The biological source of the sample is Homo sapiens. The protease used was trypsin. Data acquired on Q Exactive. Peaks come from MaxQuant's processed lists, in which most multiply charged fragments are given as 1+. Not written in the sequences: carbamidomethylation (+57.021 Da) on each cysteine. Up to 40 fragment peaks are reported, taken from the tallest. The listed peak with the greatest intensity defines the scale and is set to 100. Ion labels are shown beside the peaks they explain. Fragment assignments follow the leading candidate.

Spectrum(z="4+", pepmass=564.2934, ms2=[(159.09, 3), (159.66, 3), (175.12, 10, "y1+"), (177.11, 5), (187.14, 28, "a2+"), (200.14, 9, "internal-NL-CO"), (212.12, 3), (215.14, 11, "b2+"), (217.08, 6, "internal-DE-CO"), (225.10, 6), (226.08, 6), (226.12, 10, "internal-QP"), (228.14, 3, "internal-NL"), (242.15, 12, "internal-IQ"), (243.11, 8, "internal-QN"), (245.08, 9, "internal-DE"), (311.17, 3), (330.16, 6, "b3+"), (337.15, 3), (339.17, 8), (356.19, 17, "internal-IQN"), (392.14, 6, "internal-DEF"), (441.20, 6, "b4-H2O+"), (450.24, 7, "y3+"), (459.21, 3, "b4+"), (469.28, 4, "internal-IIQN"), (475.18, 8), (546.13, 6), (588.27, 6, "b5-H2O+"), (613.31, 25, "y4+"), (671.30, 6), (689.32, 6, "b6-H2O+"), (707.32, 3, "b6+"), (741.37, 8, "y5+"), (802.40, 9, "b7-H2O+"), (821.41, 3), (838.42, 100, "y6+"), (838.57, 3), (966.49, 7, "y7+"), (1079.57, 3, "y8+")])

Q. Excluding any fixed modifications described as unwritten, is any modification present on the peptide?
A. No modifications to list.

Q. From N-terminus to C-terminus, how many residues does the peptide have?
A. The peptide is 18 residues long.

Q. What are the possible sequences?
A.
1. TLDEFTIIQNLQPQYQFR	secure